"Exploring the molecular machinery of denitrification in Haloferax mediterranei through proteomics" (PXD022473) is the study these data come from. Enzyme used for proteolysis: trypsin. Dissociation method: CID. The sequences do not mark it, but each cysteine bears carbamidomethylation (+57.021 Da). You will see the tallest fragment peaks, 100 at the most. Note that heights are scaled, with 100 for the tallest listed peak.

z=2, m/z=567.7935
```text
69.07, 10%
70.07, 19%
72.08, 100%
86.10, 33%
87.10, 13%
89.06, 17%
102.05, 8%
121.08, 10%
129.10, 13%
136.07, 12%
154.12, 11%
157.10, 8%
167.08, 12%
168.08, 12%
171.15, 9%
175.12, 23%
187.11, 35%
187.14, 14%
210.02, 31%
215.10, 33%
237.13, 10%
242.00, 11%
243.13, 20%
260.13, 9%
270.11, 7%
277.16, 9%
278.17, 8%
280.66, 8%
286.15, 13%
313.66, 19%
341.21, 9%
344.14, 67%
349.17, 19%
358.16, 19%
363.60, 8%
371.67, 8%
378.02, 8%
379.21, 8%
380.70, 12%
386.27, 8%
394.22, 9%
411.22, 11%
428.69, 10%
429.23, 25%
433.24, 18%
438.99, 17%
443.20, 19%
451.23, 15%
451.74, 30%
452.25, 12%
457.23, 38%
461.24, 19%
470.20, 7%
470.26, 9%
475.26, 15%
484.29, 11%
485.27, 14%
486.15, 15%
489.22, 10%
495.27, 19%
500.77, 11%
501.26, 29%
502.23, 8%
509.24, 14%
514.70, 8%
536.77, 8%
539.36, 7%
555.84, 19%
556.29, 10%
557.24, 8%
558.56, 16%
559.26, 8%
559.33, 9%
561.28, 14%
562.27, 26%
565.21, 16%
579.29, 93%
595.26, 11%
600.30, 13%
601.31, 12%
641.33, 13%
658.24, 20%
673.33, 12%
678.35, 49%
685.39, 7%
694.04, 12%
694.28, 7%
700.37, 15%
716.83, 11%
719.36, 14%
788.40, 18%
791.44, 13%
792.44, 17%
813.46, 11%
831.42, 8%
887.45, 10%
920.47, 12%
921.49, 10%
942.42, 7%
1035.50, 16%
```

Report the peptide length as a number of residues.
9 amino acid residues.

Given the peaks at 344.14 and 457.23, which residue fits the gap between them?
The distance between the peaks is 113.09, which fits the residue mass of leucine or isoleucine (L/I), 113.08.

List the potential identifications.
VDELVQFER - 99%

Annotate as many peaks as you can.
72.08: imm(V) | 86.10: imm(L/I) | 102.05: imm(E) | 175.12: y1 | 187.11: a2 | 215.10: b2 | 286.15: y2-H2O | 341.21: int. LVQ | 344.14: b3 | 358.16: int. DEL | 429.23: a4 | 451.23: y3 | 451.74: y7-H2O++ | 457.23: b4 | 470.26: int. ELVQ | 509.24: y8-H2O++ | 556.29: b5 | 561.28: y4-H2O | 562.27: y4-NH3 | 579.29: y4 | 678.35: y5 | 791.44: y6 | 831.42: b7 | 920.47: y7 | 1035.50: y8

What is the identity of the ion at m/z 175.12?
The signal at m/z 175.12 is annotated y1: the last residue (R), charge 1+.

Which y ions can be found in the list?
y1, y3, y4, y5, y6, y7 and y8.

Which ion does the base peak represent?
The signal at m/z 72.08 is annotated imm(V): the immonium ion of valine.